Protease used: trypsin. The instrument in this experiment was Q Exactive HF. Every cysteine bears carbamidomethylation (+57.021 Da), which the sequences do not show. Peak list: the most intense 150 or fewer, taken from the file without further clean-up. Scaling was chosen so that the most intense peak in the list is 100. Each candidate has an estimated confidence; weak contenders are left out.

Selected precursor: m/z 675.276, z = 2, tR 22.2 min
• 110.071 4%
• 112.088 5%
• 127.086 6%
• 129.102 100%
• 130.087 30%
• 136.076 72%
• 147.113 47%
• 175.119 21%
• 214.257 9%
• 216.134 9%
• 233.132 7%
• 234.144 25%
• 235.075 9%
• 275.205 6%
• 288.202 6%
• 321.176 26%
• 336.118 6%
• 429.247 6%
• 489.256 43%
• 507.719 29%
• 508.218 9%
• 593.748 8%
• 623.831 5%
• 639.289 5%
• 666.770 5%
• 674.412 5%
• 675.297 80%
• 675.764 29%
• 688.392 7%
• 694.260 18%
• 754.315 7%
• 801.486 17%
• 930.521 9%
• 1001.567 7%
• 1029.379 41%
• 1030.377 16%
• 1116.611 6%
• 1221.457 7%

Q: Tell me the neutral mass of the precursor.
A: 1348.537 Da. Working: subtract the proton mass 1.00728 from the m/z, then multiply by 2.

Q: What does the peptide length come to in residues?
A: The peptide has 11 residues.

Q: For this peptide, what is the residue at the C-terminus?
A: Residue: lysine (K).

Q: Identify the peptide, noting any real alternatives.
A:
- YGDFRDCDSSK (0.99)

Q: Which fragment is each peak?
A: y(1)-H2O 129.102 | imm(Y) 136.076 | y(1) 147.113 | b(8) 1029.379 | y(1)-NH3 130.087 | y(8)++ 507.719 | y(3) 321.176 | y(2) 234.144 | b(8) M+1 1030.377 | y(8)++ M+1 508.218 | y(2)-H2O 216.134 | y(10)++ 593.748 | b(6) 754.315 | b(3) 336.118 | imm(R-NH3) 112.088 | b(5) 639.289